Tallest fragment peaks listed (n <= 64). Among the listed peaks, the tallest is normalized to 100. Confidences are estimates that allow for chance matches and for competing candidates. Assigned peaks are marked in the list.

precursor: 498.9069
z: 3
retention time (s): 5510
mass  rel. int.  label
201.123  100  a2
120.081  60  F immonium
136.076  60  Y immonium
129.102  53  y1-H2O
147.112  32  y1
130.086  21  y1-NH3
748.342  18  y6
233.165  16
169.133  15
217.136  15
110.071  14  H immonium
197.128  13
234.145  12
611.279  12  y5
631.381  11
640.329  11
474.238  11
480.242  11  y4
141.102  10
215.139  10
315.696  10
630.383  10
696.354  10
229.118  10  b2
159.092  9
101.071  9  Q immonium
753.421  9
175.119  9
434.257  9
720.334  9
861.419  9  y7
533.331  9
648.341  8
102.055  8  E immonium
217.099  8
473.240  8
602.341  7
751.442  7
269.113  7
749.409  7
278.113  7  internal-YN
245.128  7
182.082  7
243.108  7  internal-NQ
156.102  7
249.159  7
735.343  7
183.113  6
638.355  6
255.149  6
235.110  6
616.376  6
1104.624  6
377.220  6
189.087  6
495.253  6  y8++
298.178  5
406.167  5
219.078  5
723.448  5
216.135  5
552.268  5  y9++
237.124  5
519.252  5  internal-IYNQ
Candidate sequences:
1) DIYNQLHMFGEK - 99%
Mass error: +1.0 ppm; Bond coverage: 8 of 11; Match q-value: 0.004; Precursor neutral mass: 1493.699 Da; Order taken from the database: D1-I2, F9-E11

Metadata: The peptides result from digestion with trypsin. The experiment used HCD for fragmentation.